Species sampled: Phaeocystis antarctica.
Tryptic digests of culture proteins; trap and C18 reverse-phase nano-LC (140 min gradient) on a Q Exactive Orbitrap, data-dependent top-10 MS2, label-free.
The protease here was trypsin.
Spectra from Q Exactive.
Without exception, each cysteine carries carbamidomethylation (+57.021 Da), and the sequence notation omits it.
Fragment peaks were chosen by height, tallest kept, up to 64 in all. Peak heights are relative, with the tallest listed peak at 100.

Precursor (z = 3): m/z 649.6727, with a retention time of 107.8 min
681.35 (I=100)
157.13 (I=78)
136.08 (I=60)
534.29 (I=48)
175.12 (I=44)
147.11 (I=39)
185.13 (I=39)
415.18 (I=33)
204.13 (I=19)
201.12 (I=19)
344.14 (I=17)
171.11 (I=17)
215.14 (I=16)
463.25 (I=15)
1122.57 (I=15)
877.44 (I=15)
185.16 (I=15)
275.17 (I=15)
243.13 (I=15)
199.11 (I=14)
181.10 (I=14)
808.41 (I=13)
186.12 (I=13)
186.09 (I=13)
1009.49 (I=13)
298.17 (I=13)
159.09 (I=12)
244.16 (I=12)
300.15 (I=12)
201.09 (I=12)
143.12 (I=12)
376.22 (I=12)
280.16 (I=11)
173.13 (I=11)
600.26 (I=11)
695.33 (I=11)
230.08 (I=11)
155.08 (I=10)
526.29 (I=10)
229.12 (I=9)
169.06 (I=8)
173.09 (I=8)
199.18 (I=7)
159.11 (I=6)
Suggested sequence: ALDDLPTVLDNVFASTAGK - 0.99
Mods: none
Formula: C86H139N21O30
Monoisotopic mass: 1945.9997 Da
Mass error: -1.7 ppm
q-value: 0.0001
Precursor neutral mass: 1945.996 Da
Assignments: y7 681.35 | a2 157.13 | y6 534.29 | y1 147.11 | b2 185.13 | b4 415.18 | y2 204.13 | int. TV 201.12 | int. LDD 344.14 | int. PT-28 171.11 | y5 463.25 | y11 1122.57 | y9-17 877.44 | y3 275.17 | int. PT 199.11 | int. PT-18 181.10 | y2-18 186.12 | y10 1009.49 | int. PTV 298.17 | b3 300.15 | y4 376.22 | int. PTV-18 280.16 | int. TV-28 173.13 | int. DN 230.08 | int. TA-18 155.08 | int. PTVLD 526.29 | int. LD 229.12 | int. TA 173.09